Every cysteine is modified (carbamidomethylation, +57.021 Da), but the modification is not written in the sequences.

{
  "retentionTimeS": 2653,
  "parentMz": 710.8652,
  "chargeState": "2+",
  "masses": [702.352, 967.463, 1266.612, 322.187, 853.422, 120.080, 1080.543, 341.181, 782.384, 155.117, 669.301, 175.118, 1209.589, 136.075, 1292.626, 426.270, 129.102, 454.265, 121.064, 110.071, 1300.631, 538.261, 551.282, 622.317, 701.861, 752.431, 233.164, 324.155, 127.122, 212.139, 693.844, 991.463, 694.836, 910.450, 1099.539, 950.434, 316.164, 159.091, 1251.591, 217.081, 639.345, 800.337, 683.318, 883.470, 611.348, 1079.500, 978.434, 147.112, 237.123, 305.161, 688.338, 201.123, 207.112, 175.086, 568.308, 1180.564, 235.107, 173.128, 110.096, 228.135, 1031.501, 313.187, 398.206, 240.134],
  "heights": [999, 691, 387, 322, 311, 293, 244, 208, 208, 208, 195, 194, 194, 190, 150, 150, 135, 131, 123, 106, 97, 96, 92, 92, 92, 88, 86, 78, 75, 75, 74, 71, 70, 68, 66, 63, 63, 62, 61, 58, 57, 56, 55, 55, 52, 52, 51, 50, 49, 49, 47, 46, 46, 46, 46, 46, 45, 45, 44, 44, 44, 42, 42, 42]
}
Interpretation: [Delta:H(2)C(2)]-KGEINALMSEFR
Confidence: 90%
PTMs: an acetaldehyde adduct on the N-terminus; Cleavages seen: 10 of 11; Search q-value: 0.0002; Protein match: Phenylalanine--tRNA ligase alpha subunit (pheS, A0A2A6EEQ6); Position in protein: 35-46; Taxon: Prevotella intermedia; Measured neutral mass: 1419.716 Da
Ion assignments:
* 120.080 = imm(F)
* 127.122 = a1
* 155.117 = b1
* 175.118 = y1
* 212.139 = b2
* 217.081 = int SE
* 228.135 = int IN
* 305.161 = y2-NH3
* 313.187 = a3
* 322.187 = y2
* 324.155 = b3-NH3
* 341.181 = b3
* 426.270 = a4
* 454.265 = b4
* 538.261 = y4
* 551.282 = b5-NH3
* 568.308 = b5
* 611.348 = a6
* 622.317 = b6-NH3
* 639.345 = b6
* 669.301 = y5
* 701.861 = p-H2O^2+
* 702.352 = p-NH3^2+
* 752.431 = b7
* 782.384 = y6
* 853.422 = y7
* 883.470 = b8
* 950.434 = y8-NH3
* 967.463 = y8
* 1080.543 = y9
* 1099.539 = b10
* 1209.589 = y10
* 1266.612 = y11

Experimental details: This one is from Prevotella intermedia ATCC 25611 = DSM 20706. Sample conditions: strain: ATCC 25611. The digest was prepared with trypsin. The instrument used was Orbitrap Fusion Lumos.